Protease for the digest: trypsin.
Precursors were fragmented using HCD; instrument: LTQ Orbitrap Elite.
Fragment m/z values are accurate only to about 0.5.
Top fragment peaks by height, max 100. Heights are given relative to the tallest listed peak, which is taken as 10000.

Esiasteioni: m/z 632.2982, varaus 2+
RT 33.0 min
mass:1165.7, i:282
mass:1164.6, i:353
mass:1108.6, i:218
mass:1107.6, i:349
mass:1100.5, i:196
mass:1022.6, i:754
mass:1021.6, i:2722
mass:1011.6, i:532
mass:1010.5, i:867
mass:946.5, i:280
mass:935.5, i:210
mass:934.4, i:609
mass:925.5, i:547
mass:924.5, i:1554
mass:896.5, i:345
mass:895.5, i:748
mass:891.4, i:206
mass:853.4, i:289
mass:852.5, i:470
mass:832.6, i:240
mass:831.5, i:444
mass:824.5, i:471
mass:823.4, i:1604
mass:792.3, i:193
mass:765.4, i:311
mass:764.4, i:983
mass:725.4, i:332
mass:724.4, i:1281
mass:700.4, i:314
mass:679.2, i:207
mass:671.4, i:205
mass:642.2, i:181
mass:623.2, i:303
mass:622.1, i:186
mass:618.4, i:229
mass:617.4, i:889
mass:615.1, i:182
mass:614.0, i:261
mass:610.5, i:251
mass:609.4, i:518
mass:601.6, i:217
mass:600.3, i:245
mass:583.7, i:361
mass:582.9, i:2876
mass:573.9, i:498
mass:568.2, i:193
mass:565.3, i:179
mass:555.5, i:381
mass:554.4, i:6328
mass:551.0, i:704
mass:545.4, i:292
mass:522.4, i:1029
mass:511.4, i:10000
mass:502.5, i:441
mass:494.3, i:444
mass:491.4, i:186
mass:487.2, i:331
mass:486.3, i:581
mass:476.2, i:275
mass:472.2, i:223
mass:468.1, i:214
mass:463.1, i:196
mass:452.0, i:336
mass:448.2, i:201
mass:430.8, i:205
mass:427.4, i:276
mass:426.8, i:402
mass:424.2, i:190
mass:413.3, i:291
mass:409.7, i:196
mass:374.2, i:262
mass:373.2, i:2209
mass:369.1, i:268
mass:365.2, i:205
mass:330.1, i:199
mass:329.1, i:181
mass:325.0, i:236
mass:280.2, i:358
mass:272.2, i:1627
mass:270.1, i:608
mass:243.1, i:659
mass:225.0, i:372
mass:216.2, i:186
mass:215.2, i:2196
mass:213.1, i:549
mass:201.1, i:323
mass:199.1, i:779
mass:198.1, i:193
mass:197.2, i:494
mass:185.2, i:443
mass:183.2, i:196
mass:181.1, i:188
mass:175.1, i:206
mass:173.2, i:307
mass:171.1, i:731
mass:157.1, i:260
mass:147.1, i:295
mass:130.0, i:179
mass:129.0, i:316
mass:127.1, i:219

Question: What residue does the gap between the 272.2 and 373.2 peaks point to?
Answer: A gap of 101.0 fits threonine (T), residue mass 101.0.

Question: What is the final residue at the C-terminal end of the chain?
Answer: Arginine (R).

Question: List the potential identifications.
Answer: {"VGPDMM(+15.99)MLTPR": "fairly confident"}

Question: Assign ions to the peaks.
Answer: y9 2+ 554.4 | y10 2+ 582.9 | y3 373.2 | y2 272.2 | y6 764.4 | y5 617.4 | y8 1010.5 | y7 895.5 | y4 486.3 | y8 isotope 1011.6 | y10 1164.6 | y9 1107.6 | y7 isotope 896.5 | a2 129.0 | y6 isotope 765.4 | y10 isotope 1165.7 | b4 369.1 | y3 isotope 374.2 | y5-NH3 600.3 | y5 isotope 618.4 | y9 isotope 1108.6 | b8 891.4 | y1 175.1

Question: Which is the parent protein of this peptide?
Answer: cellulase (Ccel_1207, B8I0I9, Ruminiclostridium cellulolyticum), residues 523 to 533.

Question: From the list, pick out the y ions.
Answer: y1, y2, y3, y4, y5, y6, y7, y8, y9 and y10.